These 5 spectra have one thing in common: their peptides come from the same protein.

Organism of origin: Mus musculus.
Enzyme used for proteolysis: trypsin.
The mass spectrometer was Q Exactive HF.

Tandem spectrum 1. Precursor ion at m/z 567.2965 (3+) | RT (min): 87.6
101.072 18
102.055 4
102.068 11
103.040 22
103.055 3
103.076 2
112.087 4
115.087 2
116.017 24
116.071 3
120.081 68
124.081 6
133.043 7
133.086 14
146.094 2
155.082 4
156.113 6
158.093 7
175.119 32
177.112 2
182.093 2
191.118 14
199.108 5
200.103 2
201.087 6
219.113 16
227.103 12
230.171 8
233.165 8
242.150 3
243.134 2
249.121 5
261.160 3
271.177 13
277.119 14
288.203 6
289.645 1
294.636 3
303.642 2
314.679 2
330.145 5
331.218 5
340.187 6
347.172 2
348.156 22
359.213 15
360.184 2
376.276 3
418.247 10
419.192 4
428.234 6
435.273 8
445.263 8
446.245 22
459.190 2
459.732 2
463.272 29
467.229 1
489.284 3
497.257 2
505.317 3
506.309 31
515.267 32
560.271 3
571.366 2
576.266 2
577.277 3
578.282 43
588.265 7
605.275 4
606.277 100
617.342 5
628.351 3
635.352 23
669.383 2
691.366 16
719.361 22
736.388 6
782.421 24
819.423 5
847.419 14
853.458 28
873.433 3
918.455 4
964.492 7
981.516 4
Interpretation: (+229.16)-ESC(+57.02)LQAFEAFLR
Posterior probability: 0.99
Lower-ranked matches: none close
Labelled peaks: 606.277 is b(3), 120.081 is immonium F, 578.282 is a(3), 175.119 is y(1), 506.309 is y(4), 853.458 is y(7), 782.421 is y(6), 635.352 is y(5), 446.245 is b(2), 719.361 is b(4), 348.156 is internal AFE, 101.072 is immonium Q, 219.113 is internal AF, 691.366 is a(4), 359.213 is b(1), 191.118 is internal AF-CO, 847.419 is b(5), 277.119 is internal FE, 271.177 is y(2)-NH3, 418.247 is a(2), 230.171 is tag ion, 233.165 is internal FL-CO, 435.273 is y(3), 964.492 is y(8)-NH3, 133.043 is immonium C(cam), 158.093 is y(1)-NH3, 588.265 is b(3)-H2O, 288.203 is y(2), 201.087 is internal EA, 428.234 is b(2)-H2O, 617.342 is y(5)-H2O, 819.423 is a(5), 330.145 is internal AFE-H2O, 331.218 is a(1), 918.455 is b(6), 981.516 is y(8), 419.192 is internal AFEA, 102.055 is immonium E, 112.087 is immonium R-NH3, 261.160 is internal FL, 489.284 is y(4)-NH3, 242.150 is internal LQ, 200.103 is internal QA, 347.172 is internal QAF

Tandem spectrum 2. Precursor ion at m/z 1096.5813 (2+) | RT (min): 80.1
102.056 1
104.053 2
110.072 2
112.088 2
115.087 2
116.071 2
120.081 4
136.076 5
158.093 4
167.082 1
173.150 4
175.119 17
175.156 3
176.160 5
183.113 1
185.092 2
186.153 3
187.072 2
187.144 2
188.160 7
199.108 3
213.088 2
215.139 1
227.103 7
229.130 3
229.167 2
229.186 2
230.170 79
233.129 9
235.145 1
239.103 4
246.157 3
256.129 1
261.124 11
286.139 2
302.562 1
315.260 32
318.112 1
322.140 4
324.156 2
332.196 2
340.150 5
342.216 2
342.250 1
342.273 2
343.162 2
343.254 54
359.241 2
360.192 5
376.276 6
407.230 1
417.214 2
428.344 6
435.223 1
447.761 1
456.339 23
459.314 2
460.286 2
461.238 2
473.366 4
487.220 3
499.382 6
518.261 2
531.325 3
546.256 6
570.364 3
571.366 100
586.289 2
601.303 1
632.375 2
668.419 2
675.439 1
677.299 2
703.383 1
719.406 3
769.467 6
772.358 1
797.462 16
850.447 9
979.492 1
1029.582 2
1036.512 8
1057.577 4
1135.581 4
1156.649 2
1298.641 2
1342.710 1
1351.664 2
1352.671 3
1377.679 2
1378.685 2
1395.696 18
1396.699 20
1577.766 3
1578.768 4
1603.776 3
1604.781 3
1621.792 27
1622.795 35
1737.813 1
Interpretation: (+229.16)-LLDPEPYVGEMSTATLAR
Posterior probability: 0.99
Lower-ranked matches: none close
Labelled peaks: 571.366 is b(3), 230.170 is tag ion, 343.254 is b(1), 1622.795 is y(15) M+1, 315.260 is a(1), 1621.792 is y(15), 456.339 is b(2), 1396.699 is y(13) M+1, 1395.696 is y(13), 175.119 is y(1), 797.462 is b(5), 261.124 is internal PY, 850.447 is y(8), 233.129 is internal PY-CO, 1036.512 is y(10), 227.103 is internal PE, 428.344 is a(2), 769.467 is a(5), 546.256 is internal PYVGE, 360.192 is internal PYV, 136.076 is immonium Y, 1057.577 is b(7), 1135.581 is y(11), 158.093 is y(1)-NH3, 1604.781 is y(15)-H2O M+1, 719.406 is y(7), 229.130 is y(2)-NH3, 531.325 is y(5), 1603.776 is y(15)-H2O, 199.108 is internal PE-CO, 246.157 is y(2), 487.220 is internal PEPY, 1378.685 is y(13)-H2O M+1, 112.088 is immonium R-NH3, 460.286 is y(4), 677.299 is internal PYVGEM, 359.241 is y(3), 417.214 is internal PYVG, 668.419 is b(4), 1156.649 is b(8), 632.375 is y(6), 1298.641 is y(12), 324.156 is internal PEP, 187.072 is internal GE, 185.092 is internal DP-CO, 286.139 is internal VGE, 586.289 is internal PEPYV, 342.216 is y(3)-NH3, 1377.679 is y(13)-H2O, 213.088 is internal DP, 104.053 is immonium M, 187.144 is internal TL-CO, 1029.582 is a(7), 1342.710 is b(10), 102.056 is immonium E, 215.139 is internal TL, 318.112 is internal GEM, 979.492 is y(9)

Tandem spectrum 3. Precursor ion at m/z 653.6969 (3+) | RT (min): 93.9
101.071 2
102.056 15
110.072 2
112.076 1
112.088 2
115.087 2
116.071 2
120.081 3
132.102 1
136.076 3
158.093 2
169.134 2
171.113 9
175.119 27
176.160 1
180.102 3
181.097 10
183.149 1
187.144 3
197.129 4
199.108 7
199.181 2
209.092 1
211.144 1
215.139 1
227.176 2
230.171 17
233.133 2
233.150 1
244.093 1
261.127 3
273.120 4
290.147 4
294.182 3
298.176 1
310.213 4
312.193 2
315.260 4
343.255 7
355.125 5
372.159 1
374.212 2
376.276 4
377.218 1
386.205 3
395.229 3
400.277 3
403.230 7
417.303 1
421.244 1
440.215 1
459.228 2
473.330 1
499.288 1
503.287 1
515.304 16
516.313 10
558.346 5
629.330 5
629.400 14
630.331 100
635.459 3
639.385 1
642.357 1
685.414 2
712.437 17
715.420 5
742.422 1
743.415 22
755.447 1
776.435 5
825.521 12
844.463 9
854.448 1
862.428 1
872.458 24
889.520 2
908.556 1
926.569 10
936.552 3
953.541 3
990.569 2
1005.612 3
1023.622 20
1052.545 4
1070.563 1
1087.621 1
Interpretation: (+229.16)-LGDDLEPTLM(+15.99)LLLDR
Posterior probability: 0.99
Lower-ranked matches: none close
Labelled peaks: 630.331 is b(4), 175.119 is y(1), 872.458 is b(6), 743.415 is b(5), 1023.622 is y(9)-CH4SO, 712.437 is y(6)-CH4SO, 230.171 is tag ion, 515.304 is b(3), 102.056 is immonium E, 629.400 is y(5), 825.521 is y(7)-CH4SO, 516.313 is y(4), 181.097 is internal PT-H2O, 926.569 is y(8)-CH4SO, 171.113 is internal PT-CO, 844.463 is a(6), 403.230 is y(3), 343.255 is b(1), 199.108 is internal PT, 715.420 is a(5), 776.435 is y(6), 315.260 is a(1), 197.129 is internal TL-H2O, 1052.545 is b(8)-H2O, 273.120 is y(2)-NH3, 290.147 is y(2), 400.277 is b(2), 386.205 is y(3)-NH3, 294.182 is internal PTL-H2O, 187.144 is internal TL-CO, 261.127 is internal LM(+15.99), 158.093 is y(1)-NH3, 990.569 is y(8), 459.228 is internal PTLM(+15.99), 889.520 is y(7), 227.176 is internal LL, 312.193 is internal PTL, 112.088 is immonium R-NH3, 233.133 is internal LM(+15.99)-CO, 374.212 is internal LM(+15.99)L, 199.181 is internal LL-CO, 215.139 is internal TL, 1070.563 is b(8), 499.288 is y(4)-NH3, 1087.621 is y(9), 854.448 is b(6)-H2O

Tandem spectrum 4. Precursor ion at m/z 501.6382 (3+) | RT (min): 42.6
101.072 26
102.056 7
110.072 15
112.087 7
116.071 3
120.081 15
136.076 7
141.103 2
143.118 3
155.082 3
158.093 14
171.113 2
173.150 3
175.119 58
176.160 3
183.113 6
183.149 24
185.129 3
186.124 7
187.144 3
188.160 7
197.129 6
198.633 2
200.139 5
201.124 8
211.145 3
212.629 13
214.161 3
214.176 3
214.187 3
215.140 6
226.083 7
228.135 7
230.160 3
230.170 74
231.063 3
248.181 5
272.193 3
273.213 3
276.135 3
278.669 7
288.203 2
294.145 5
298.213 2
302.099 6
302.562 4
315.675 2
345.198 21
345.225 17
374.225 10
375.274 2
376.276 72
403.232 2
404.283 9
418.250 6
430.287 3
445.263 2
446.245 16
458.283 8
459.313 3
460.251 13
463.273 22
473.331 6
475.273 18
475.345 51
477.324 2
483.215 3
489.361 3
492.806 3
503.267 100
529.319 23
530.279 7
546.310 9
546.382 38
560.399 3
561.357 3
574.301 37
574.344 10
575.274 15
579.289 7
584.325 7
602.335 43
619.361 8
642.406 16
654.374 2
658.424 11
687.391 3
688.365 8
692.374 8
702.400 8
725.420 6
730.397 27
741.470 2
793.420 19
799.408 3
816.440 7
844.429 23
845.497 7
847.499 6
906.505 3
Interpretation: (+229.16)-SGEVQNLAVK(+229.16)
Posterior probability: 0.99
Lower-ranked matches: none close
Labelled peaks: 503.267 is b(3), 230.170 is tag ion, 376.276 is y(1), 475.345 is y(2), 602.335 is b(4), 546.382 is y(3), 730.397 is b(5), 101.072 is immonium Q, 844.429 is b(6), 475.273 is a(3), 574.344 is a(4), 374.225 is b(2), 702.400 is a(5), 584.325 is b(4)-H2O, 816.440 is a(6), 102.056 is immonium E

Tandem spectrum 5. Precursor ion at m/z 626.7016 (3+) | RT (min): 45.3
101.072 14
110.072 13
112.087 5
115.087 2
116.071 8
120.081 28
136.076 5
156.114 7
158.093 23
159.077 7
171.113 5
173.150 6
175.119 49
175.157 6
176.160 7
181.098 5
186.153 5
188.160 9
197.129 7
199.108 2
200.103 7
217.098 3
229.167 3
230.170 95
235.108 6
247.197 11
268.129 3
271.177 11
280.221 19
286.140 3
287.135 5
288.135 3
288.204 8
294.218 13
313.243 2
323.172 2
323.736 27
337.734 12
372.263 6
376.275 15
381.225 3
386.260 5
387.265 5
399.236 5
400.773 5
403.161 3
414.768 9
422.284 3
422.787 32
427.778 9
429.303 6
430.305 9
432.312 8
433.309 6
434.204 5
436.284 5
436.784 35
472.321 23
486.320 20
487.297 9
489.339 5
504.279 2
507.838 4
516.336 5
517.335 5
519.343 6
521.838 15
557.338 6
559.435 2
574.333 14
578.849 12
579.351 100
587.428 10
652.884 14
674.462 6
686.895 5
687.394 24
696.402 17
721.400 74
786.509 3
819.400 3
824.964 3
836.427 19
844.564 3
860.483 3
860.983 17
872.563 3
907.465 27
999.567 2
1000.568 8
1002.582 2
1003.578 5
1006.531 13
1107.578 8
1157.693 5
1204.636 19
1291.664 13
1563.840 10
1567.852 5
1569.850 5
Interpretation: (+229.16)-K(+229.16)SPTVADFSAQIR
Posterior probability: 0.99
Lower-ranked matches: none close
Labelled peaks: 579.351 is b(7)++, 230.170 is tag ion, 721.400 is y(6), 175.119 is y(1), 436.784 is b(4)++, 120.081 is immonium F, 907.465 is y(8), 687.394 is b(9)-H2O++, 158.093 is y(1)-NH3, 486.320 is b(5)++, 1204.636 is y(11), 836.427 is y(7), 696.402 is b(9)++, 521.838 is b(6)++, 574.333 is y(5), 101.072 is immonium Q, 652.884 is b(8)++, 1291.664 is y(12), 294.218 is b(1)++, 1006.531 is y(9), 337.734 is b(2)++, 271.177 is y(2)-NH3, 587.428 is b(1), 427.778 is b(4)-H2O++, 487.297 is y(4), 1107.578 is y(10), 288.204 is y(2), 200.103 is internal AQ, 159.077 is internal SA, 235.108 is internal FS, 674.462 is b(2), 112.087 is immonium R-NH3, 1157.693 is b(7), 287.135 is internal SAQ, 171.113 is internal VA, 386.260 is b(3)++, 434.204 is internal FSAQ, 399.236 is y(3)-NH3, 181.098 is internal PT-H2O, 286.140 is internal SPT, 819.400 is y(7)-NH3, 844.564 is a(4), 872.563 is b(4), 217.098 is internal FS-H2O, 268.129 is internal SPT-H2O, 199.108 is internal PT, 559.435 is a(1)

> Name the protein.
Cullin-associated NEDD8-dissociated protein 2 (Cand2, Q6ZQ73).

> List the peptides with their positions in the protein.
SGEVQNLAVK (61-70), ESCLQAFEAFLR (276-287), LLDPEPYVGEMSTATLAR (559-576), LGDDLEPTLMLLLDR (605-619), KSPTVADFSAQIR (1195-1207).

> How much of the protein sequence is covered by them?
covered=68; length=1235 residues; coverage=6%